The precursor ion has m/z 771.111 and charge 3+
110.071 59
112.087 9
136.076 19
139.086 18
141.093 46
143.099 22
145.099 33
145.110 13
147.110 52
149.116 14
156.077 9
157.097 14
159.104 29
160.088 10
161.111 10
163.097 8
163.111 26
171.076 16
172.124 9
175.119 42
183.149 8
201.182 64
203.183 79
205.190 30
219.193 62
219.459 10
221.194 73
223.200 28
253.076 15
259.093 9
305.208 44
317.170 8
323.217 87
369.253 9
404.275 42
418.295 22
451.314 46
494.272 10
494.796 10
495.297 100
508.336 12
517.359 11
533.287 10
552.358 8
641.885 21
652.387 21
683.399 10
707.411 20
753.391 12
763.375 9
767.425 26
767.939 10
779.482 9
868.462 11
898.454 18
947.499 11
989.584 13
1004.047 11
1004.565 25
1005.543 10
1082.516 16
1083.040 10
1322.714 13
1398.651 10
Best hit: (itraq8)-K(itraq8)HDPLTIMDGSGK(itraq8)
How sure: very high
Other possibilities: none in contention
Calculated monoisotopic mass: 2310.3134 Da | Cleavages seen: 7 of 12 | From protein: RCC1-like domain-containing protein (C7M84_017463, A0A423SK66) | Location: 137-149 | Observed mass: 2310.311 Da
Peaks accounted for:
- immonium H, 110.071
- cleaved tag, 305.208
- b1++, 369.253
- y1, 451.314
- b3++, 495.297
- y2, 508.336
- b6-H2O++, 641.885
- y4, 652.387
- y5, 767.425
- y6, 898.454
- b3, 989.584
- y10, 1322.714

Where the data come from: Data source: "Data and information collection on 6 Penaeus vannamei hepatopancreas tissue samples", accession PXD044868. Sample origin: Penaeus vannamei. The sample: material: hepatopancreas; treatment: white spot syndrome virus infection; time: 12 h post infection. Proteins were subjected to digestion with trypsin. Acquisition instrument: Q Exactive HF.